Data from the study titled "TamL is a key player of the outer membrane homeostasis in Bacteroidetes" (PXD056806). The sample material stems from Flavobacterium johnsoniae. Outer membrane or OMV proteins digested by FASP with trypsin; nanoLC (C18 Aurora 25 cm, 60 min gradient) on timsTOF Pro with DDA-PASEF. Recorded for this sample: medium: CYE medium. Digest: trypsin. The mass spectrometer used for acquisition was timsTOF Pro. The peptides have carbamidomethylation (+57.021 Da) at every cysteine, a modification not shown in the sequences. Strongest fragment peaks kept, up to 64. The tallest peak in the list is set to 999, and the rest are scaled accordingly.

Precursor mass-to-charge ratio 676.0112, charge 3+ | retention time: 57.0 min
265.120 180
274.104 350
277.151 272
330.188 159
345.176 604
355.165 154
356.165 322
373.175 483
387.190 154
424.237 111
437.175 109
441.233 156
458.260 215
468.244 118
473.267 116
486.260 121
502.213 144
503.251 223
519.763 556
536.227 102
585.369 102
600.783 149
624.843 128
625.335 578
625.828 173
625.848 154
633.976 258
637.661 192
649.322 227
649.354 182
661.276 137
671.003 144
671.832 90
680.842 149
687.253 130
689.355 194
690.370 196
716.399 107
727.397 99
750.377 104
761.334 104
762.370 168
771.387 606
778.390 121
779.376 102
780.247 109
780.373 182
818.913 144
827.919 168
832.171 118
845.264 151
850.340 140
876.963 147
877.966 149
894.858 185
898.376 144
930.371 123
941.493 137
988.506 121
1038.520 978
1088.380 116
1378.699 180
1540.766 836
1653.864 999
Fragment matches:
  274.104 b3
  345.176 a4
  355.165 b4-H2O
  373.175 b4
  458.260 a5
  468.244 b5-H2O
  486.260 b5
  503.251 int IYEP
  519.763 y9^2+
  624.843 y11^2+
  649.322 b6
  680.842 y12-NH3^2+
  689.355 y12^2+
  762.370 y13-NH3^2+
  818.913 y14-NH3^2+
  876.963 y15^2+
  941.493 y16^2+
  988.506 b9
  1038.520 y9
  1540.766 y13
  1653.864 y14
Call: SGEVIYEPIPESHDVLNK (fairly confident)
Mods: none
Molecular formula: C90H140N22O31
Calculated monoisotopic mass: 2025.0055 Da
Intensity explained: 49%
Bonds covered: 7 of 17
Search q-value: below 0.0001
Measured neutral mass: 2025.012 Da